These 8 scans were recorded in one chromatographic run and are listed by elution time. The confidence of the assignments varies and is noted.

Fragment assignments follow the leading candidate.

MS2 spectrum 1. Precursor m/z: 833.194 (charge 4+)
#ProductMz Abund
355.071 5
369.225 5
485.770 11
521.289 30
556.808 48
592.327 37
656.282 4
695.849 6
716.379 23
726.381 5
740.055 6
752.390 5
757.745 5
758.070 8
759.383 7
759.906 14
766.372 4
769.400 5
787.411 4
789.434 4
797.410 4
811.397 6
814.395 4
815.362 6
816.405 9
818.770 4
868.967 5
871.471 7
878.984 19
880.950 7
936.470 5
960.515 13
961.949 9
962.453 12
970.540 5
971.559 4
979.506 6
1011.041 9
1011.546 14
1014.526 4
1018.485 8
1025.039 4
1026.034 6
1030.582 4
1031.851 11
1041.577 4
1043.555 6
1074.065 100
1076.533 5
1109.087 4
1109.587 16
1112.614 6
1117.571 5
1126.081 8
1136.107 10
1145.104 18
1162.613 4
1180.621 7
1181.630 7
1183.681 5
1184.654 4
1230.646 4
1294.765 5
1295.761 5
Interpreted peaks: [(716.379, "y21+++"), (726.381, "y12++"), (740.055, "y22+++"), (787.411, "y24+++"), (797.410, "y14++"), (871.471, "b10+"), (970.540, "b11+"), (1041.577, "b12+"), (1074.065, "y21++"), (1109.587, "y22++"), (1112.614, "b13+"), (1136.107, "y23-H2O++"), (1145.104, "y23++"), (1180.621, "y24++")]
Peptide call: FGVSAAAPVAVAAAPAATAAAAATEEKTEFDVILK
Assignment confidence: weak, 60%
Other possibilities: anything else, weak, 40%

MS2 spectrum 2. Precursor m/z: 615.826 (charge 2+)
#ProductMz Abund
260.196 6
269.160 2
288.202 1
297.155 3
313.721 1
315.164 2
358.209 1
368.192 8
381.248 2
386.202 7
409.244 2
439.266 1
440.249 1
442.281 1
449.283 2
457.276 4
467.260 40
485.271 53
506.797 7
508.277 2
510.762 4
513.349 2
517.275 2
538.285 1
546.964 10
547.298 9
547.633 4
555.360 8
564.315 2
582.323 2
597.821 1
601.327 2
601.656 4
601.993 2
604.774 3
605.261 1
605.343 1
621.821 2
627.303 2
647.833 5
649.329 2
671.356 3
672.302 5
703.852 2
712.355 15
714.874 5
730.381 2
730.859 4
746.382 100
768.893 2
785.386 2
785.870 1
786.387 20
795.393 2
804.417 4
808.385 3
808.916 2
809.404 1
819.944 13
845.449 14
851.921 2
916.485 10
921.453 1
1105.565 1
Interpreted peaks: [(297.155, "b4-H2O+"), (315.164, "b4+"), (358.209, "a5+"), (368.192, "b5-H2O+"), (386.202, "b5+"), (457.276, "a6+"), (467.260, "b6-H2O+"), (485.271, "b6+"), (508.277, "y11++"), (564.315, "b7-H2O+"), (582.323, "b7+"), (649.329, "y7+"), (746.382, "y8+"), (845.449, "y9+"), (916.485, "y10+")]
Peptide call: GGTVAVPGPFGSGK
Assignment confidence: strong, 90%

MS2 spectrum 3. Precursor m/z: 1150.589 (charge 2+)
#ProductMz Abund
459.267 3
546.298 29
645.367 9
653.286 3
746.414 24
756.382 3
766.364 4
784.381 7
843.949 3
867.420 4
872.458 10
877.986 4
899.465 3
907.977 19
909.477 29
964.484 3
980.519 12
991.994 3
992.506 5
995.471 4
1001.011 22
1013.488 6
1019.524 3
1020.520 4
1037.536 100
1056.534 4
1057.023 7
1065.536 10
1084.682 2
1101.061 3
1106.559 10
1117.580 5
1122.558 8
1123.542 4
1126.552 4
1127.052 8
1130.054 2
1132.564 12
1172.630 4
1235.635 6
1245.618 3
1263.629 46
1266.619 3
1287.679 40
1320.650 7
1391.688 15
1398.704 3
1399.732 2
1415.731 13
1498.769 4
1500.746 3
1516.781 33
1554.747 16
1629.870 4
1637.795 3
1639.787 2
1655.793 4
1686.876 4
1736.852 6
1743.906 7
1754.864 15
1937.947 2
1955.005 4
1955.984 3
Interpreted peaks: [(459.267, "y4+"), (546.298, "y5+"), (645.367, "y6+"), (653.286, "b8-H2O+"), (746.414, "y7+"), (756.382, "a9+"), (766.364, "b9-H2O+"), (784.381, "b9+"), (843.949, "y16++"), (867.420, "b10-H2O+"), (872.458, "y17++"), (899.465, "y18-NH3++"), (907.977, "y18++"), (909.477, "y8+"), (980.519, "y9+"), (991.994, "y20-H2O++"), (992.506, "y20-NH3++"), (995.471, "b11-H2O+"), (1001.011, "y20++"), (1013.488, "b11+"), (1019.524, "y10-H2O+"), (1020.520, "y10-H2O+ iso1"), (1037.536, "y10+"), (1056.534, "y21-H2O++"), (1057.023, "y21-NH3++"), (1065.536, "y21++"), (1235.635, "a13+"), (1245.618, "b13-H2O+"), (1263.629, "b13+"), (1287.679, "y12+"), (1320.650, "b14+"), (1391.688, "b15+"), (1398.704, "y13-NH3+"), (1415.731, "y13+"), (1498.769, "y14-H2O+"), (1516.781, "y14+"), (1554.747, "b16+"), (1629.870, "y15+"), (1637.795, "b17-H2O+"), (1655.793, "b17+"), (1686.876, "y16+"), (1736.852, "b18-H2O+"), (1743.906, "y17+"), (1754.864, "b18+"), (1937.947, "b20-NH3+")]
Peptide call: VAEGEAGGITQHIGAYTVSINGR
Assignment confidence: very strong, 99%

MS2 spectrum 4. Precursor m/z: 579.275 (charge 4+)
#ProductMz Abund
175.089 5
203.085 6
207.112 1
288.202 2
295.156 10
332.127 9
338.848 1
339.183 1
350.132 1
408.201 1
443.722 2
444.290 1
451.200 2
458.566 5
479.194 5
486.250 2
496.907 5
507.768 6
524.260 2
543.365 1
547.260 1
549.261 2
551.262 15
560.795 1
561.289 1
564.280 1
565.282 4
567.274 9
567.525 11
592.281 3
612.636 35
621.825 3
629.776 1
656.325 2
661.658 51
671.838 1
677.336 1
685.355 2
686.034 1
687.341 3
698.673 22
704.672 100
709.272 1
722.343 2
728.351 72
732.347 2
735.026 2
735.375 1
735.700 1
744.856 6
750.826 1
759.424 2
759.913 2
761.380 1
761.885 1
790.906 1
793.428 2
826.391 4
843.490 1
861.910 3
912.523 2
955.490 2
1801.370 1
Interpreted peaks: [(175.089, "a2+"), (203.085, "b2+"), (295.156, "y4++"), (332.127, "b3+"), (338.848, "y8+++"), (339.183, "y8+++ iso1"), (350.132, "internal AYD"), (408.201, "y6++"), (443.722, "y7++"), (451.200, "a4+"), (458.566, "y11+++"), (479.194, "b4+"), (496.907, "y12+++"), (507.768, "y8++"), (551.262, "y13+++"), (565.282, "y9++"), (592.281, "b5+"), (612.636, "y15+++"), (621.825, "y10++"), (661.658, "y16+++"), (687.341, "y11++"), (704.672, "y17+++"), (728.351, "y18+++"), (744.856, "y12++"), (861.910, "y14++")]
Peptide call: MAEFLAYDMIDKAPEERER
Assignment confidence: very strong, 99%

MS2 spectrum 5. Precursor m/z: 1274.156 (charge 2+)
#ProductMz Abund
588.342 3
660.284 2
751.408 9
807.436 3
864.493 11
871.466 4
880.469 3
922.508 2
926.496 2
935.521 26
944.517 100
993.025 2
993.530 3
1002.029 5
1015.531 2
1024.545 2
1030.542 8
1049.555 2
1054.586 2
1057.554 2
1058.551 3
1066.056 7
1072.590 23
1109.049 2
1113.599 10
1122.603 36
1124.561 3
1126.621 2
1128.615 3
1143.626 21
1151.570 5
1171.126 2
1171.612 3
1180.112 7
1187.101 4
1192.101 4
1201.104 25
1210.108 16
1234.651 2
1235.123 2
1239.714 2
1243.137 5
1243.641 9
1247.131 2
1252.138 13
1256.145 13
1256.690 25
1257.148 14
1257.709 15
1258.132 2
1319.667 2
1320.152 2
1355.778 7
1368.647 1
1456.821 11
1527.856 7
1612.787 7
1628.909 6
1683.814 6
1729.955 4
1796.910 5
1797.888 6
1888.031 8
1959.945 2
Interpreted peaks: [(588.342, "y5+"), (660.284, "b7+"), (751.408, "y6+"), (864.493, "y7+"), (935.521, "y8+"), (944.517, "y18++"), (993.025, "y19-H2O++"), (993.530, "y19-NH3++"), (1002.029, "y19++"), (1030.542, "y20++"), (1054.586, "y9-H2O+"), (1057.554, "y21-NH3++"), (1066.056, "y21++"), (1072.590, "y9+"), (1113.599, "y22-H2O++"), (1122.603, "y22++"), (1143.626, "y10+"), (1151.570, "b23++"), (1171.612, "y23-NH3++"), (1180.112, "y23++"), (1192.101, "b24-H2O++"), (1201.104, "b24++"), (1355.778, "y12+"), (1456.821, "y13+"), (1527.856, "y14+"), (1612.787, "b17+"), (1628.909, "y15+"), (1683.814, "b18+"), (1729.955, "y16+"), (1796.910, "b19+"), (1888.031, "y18+"), (1959.945, "b20+")]
Peptide call: TSDIAGDGTTTATVLAHAIYREGVK
Assignment confidence: very strong, 99%

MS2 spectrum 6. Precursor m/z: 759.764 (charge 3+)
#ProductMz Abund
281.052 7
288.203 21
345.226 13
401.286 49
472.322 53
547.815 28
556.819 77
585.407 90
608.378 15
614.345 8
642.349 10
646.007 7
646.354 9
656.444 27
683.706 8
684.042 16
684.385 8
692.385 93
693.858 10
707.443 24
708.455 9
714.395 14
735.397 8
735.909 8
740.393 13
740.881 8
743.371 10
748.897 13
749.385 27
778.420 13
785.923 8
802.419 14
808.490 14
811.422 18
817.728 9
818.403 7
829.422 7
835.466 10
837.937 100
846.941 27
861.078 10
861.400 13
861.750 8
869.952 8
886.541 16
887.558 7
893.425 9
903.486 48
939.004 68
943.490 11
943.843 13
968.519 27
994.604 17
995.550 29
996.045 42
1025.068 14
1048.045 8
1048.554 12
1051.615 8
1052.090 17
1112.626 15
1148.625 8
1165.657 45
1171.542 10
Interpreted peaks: [(288.203, "y2+"), (401.286, "y3+"), (472.322, "y4+"), (547.815, "y10-H2O++"), (556.819, "y10++"), (585.407, "y5+"), (608.378, "b7+"), (642.349, "y12++"), (656.444, "y6+"), (707.443, "b8+"), (735.397, "y14++"), (785.923, "y15++"), (808.490, "b9+"), (835.466, "y16++"), (886.541, "y8+"), (994.604, "b11+"), (1051.615, "b12+"), (1112.626, "y10+"), (1148.625, "b13-NH3+"), (1165.657, "b13+")]
Peptide call: LLGPGGIVTSVGNPEETALAIIR
Assignment confidence: very strong, 99%

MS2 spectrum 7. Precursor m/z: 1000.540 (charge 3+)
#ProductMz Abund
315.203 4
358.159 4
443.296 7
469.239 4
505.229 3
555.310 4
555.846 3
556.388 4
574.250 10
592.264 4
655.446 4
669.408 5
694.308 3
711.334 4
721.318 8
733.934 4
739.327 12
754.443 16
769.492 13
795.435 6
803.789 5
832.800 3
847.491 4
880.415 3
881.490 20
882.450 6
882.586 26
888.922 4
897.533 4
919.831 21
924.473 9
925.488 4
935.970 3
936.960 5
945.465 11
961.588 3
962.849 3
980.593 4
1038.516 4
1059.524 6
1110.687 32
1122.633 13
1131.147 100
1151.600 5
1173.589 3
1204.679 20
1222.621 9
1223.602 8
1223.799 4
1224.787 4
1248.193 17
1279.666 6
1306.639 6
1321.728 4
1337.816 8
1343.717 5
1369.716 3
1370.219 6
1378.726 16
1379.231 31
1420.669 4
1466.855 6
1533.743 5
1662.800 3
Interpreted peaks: [(315.203, "y3+"), (358.159, "b3+"), (443.296, "y4+"), (469.239, "internal PENK"), (505.229, "b4+"), (555.846, "y10++"), (556.388, "y5+"), (574.250, "b5-H2O+"), (592.264, "b5+"), (655.446, "y6+"), (669.408, "y12++"), (711.334, "a6+"), (721.318, "b6-H2O+"), (733.934, "y13++"), (739.327, "b6+"), (769.492, "y7+"), (847.491, "y15++"), (880.415, "b15-NH3++"), (881.490, "y23+++"), (882.586, "y8+"), (888.922, "b15++"), (919.831, "y24+++"), (936.960, "b16-NH3++"), (945.465, "b16++"), (962.849, "y25+++"), (1059.524, "b18++"), (1110.687, "y10+"), (1122.633, "y20-NH3++"), (1131.147, "y20++"), (1204.679, "y21++"), (1222.621, "b21++"), (1248.193, "y22++"), (1306.639, "b11+"), (1321.728, "y23++"), (1337.816, "y12+"), (1369.716, "b24-H2O++"), (1370.219, "b24-NH3++"), (1378.726, "b24++"), (1379.231, "y24++"), (1420.669, "b12+"), (1466.855, "y13+"), (1533.743, "b13+"), (1662.800, "b14+")]
Peptide call: LEDFSFPENKVNIENLLDLNVIKAPK
Assignment confidence: very strong, 99%

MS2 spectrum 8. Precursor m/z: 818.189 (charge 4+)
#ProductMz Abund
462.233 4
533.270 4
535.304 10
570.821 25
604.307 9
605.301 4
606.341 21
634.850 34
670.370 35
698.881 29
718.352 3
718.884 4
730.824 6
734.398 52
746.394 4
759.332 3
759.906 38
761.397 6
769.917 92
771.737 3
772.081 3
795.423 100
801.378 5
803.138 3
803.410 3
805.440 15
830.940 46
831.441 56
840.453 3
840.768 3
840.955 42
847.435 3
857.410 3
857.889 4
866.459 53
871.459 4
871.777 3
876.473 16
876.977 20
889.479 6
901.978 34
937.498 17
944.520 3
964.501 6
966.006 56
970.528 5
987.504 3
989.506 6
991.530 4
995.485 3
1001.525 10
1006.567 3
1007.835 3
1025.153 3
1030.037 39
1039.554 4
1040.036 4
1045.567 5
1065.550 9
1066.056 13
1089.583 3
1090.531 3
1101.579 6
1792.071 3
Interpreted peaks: [(462.233, "b5+"), (533.270, "b6+"), (604.307, "b7+"), (759.906, "y13++"), (795.423, "y14++"), (830.940, "y15++"), (831.441, "y15++ iso1"), (866.459, "y16++"), (871.459, "b10+"), (889.479, "y28+++"), (901.978, "y17++"), (937.498, "y18++"), (966.006, "y19++"), (970.528, "b11+"), (1001.525, "y20++"), (1030.037, "y21++"), (1065.550, "y22++"), (1066.056, "y22++ iso1")]
Peptide call: FGVSAAAPVAVVAAGAGAAAAAPAEEKTEFDVILK
Assignment confidence: strong, 90%

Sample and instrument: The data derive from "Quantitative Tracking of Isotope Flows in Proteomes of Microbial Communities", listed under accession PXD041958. The study develops a proteomic stable isotope probing method that identifies and quantifies 15N incorporation into thousands of proteins from microbial community samples. It was validated with acid mine drainage biofilm standards of known 15N enrichment and then used to follow 15N flow from established into regrowing biofilms over time. These runs are repeat injections of one dynamic SIP sample at the first time point. Sample details: organism: acid mine drainage microbial community; material: biofilm; time: time point 0; setting: laboratory bioreactor, 40 °C, aerobic. Digestion enzyme: trypsin. Fragmentation was carried out by CID, with LTQ Orbitrap Velos as the instrument.